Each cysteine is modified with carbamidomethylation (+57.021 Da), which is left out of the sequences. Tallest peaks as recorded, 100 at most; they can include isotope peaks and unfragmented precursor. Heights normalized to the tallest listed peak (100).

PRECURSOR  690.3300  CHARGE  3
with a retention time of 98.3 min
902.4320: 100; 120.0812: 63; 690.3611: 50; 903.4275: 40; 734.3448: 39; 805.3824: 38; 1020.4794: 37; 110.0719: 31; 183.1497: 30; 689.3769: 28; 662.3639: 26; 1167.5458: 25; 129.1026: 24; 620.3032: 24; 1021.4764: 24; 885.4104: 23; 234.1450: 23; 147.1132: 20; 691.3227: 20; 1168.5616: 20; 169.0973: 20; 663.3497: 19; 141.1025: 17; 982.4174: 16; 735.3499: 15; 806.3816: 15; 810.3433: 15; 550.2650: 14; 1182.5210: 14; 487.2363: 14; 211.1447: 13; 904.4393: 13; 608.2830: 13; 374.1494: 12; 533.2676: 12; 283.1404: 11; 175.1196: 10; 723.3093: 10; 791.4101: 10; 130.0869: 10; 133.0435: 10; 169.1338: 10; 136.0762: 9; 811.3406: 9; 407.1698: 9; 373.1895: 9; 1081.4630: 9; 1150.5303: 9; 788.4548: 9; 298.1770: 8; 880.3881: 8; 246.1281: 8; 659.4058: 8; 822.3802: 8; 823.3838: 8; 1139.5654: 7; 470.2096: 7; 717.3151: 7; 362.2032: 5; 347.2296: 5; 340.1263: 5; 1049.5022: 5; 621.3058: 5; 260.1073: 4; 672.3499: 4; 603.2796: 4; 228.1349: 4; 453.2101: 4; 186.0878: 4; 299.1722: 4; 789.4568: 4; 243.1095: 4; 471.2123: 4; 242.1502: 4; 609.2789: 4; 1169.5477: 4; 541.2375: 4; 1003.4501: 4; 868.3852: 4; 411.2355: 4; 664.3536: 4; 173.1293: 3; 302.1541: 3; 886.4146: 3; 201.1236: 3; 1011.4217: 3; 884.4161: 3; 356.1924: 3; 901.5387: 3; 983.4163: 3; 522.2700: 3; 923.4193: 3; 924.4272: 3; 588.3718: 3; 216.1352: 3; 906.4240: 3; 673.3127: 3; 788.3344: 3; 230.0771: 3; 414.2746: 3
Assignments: 110.07 [H immonium], 120.08 [F immonium], 129.10 [y1-H2O+], 130.09 [y1-NH3+], 141.10 [PA-CO internal], 147.11 [y1+], 169.10 [PA internal], 173.13 [LS-CO internal], 183.15 [a2+], 186.09 [AN internal], 201.12 [LS internal], 211.14 [b2+], 230.08 [ND internal], 242.15 [LQ internal], 243.11 [QN internal], 283.14 [PAN internal], 298.18 [b3+], 340.13 [SDH internal], 356.19 [LQN internal], 362.20 [y3+], 453.21 [LSDH internal], 522.27 [a5+], 533.27 [y5+], 541.24 [PANSGN internal], 550.27 [b5+], 603.28 [y6-NH3+], 620.30 [y6+], 621.31 [y6+ 13C], 663.35 [b6+], 664.35 [b6+ 13C], 717.32 [y7-NH3+], 734.34 [y7+], 735.35 [y7+ 13C], 791.41 [b7+], 805.38 [y8+], 806.38 [y8+ 13C], 884.42 [y9-H2O+], 885.41 [y9-NH3+], 886.41 [y9-NH3+ 13C], 902.43 [y9+], 903.43 [y9+ 13C], 1003.45 [b9-NH3+], 1020.48 [b9+], 1021.48 [b9+ 13C], 1049.50 [y10+], 1150.53 [b10-NH3+], 1167.55 [b10+]
Sequence: PLSDHLQNDFPANSGNNTK
Probability: 99%
PTMs: none; Monoisotopic mass: 2067.9610 Da; Precursor mass error: +3.5 ppm; Share of listed intensity explained: 61%; Source protein: Zinc finger FYVE domain-containing protein 9 (ZFYVE9, O95405); Residues: 594-612; Measured neutral mass: 2067.968 Da

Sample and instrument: The material is from Homo sapiens. Conditions of this sample: strain: HEK293T; material: cells; method: Q Exactive, data-dependent MS/MS. The digesting enzyme was trypsin. The experiment used HCD for fragmentation.